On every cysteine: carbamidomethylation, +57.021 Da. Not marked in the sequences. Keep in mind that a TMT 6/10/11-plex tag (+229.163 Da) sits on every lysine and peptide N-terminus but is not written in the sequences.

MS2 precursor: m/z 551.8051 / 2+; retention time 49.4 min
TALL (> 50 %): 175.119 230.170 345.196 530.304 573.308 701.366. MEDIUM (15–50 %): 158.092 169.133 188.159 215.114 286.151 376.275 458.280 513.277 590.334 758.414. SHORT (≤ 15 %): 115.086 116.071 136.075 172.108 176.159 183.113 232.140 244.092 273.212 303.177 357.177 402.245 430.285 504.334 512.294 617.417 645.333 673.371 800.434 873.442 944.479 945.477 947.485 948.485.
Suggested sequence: DLDQVAGR
Probability: 99%
Competing matches: none
Molecular formula: C43[13C]4H80N13[15N]O16; Theoretical neutral mass: 1101.5981 Da; Precursor mass error: -2.2 ppm; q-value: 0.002; Observed mass: 1101.596 Da
Assigned peaks:
158.092: y1-17
175.119: y1
215.114: y2-17
230.170: whole tag
232.140: y2
244.092: int DQ
286.151: y3-17
303.177: y3
345.196: b1
357.177: int LDQ
402.245: y4
430.285: a2
458.280: b2
513.277: y5-17
530.304: y5
573.308: b3
645.333: y6
673.371: a4
701.366: b4
758.414: y7
800.434: b5

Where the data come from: enzyme=trypsin. Fragmentation by HCD; spectra measured on Q Exactive.